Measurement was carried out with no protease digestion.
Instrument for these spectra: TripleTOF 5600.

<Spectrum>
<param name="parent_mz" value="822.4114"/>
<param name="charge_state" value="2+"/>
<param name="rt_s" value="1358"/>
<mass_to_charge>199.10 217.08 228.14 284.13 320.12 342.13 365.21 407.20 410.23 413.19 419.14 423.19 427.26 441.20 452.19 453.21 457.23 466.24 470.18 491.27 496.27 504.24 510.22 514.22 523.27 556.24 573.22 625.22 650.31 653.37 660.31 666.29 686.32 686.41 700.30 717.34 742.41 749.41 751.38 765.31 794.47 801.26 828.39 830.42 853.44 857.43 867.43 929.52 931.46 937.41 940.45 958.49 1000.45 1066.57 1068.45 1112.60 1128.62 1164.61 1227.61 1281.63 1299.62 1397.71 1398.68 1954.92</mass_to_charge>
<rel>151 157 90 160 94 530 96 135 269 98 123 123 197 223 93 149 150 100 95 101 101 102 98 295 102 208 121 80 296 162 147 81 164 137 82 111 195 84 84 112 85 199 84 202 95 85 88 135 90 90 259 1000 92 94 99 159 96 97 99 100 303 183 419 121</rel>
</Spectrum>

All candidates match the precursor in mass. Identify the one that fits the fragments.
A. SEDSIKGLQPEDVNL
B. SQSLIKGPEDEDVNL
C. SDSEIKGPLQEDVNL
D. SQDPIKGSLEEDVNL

Option A.

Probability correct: 0.99
Annotation:
mz,ion
217.08,b2+
342.13,PED internal
407.20,b8-NH3++
419.14,b4+
441.20,PEDV internal
514.22,b5-H2O+
650.31,b12++
660.31,b6+
717.34,b7+
830.42,b8+
958.49,b9+
1112.60,y10+
1299.62,b12+
1398.68,b13+